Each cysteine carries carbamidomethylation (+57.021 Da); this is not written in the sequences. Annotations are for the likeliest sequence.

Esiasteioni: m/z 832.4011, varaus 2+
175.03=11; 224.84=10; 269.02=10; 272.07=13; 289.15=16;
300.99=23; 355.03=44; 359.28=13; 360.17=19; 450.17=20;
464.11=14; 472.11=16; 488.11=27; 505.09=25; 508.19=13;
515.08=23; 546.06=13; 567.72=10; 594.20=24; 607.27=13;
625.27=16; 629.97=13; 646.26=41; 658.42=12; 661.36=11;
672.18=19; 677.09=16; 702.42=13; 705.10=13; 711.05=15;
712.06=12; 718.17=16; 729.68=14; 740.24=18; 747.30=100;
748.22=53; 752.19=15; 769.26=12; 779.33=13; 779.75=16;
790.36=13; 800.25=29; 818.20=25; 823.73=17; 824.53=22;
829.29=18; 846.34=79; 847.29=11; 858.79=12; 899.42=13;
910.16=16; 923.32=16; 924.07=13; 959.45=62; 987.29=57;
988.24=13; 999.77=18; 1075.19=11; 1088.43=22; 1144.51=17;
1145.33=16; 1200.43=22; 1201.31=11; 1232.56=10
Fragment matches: {"175.03": "y1", "272.07": "y2-NH3", "289.15": "y2", "360.17": "y3", "488.11": "y4", "646.26": "y6", "705.10": "b7", "747.30": "y7", "748.22": "y7 M+1", "800.25": "b8-H2O", "818.20": "b8", "846.34": "y8", "847.29": "y8 M+1", "899.42": "b9-H2O", "959.45": "y9", "1144.51": "y11"}
Candidate: SETDSGQIVTGTQANR
Confidence: firm, 99%
Molecular formula: C65H110N22O29
Calculated monoisotopic mass: 1662.7809 Da
Mass error: +4.0 ppm
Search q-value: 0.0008
Measured neutral mass: 1662.788 Da

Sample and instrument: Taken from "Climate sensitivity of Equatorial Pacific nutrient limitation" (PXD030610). The sample: organism: marine plankton community; material: filtered near-surface seawater particles. Cleaved with trypsin. What were the spectra measured on? Orbitrap Fusion. Fragments were measured at unit resolution, so match them within 0.5 m/z.